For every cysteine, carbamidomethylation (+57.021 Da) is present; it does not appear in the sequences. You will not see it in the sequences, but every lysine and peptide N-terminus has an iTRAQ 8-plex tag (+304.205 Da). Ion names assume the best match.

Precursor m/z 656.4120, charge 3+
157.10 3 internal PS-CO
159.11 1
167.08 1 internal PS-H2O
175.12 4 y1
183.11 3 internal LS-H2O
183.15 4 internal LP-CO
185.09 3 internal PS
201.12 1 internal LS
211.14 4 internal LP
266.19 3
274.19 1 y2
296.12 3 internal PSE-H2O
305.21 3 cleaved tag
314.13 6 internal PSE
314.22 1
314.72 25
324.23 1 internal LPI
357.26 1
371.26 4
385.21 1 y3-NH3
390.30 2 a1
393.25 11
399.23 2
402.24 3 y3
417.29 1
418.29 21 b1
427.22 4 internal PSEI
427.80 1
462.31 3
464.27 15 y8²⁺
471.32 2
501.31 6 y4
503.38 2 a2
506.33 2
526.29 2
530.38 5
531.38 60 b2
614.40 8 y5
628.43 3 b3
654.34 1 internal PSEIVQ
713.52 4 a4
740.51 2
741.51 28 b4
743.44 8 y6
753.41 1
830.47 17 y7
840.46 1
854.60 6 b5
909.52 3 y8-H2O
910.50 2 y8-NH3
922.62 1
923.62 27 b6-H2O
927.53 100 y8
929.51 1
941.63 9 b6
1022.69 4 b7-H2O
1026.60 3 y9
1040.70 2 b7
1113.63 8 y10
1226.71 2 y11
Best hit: ILPILSVPSEIVQVR
ID confidence: high
Mods: only the fixed ones
Elemental formula: C84[13C]7H159N22[15N]O24
Monoisotopic mass: 1966.2134 Da
Backbone bonds with an ion: 14 of 14
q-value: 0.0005
Protein: Uncharacterized protein (PHATR_46662, B5Y3D3)
Location: 65-79
Protein's organism: Phaeodactylum tricornutum

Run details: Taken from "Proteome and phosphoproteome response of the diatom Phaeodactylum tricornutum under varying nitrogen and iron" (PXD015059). Derived from Phaeodactylum tricornutum. The proteins were cleaved with trypsin. Tandem mass spectra were obtained on LTQ Orbitrap Velos.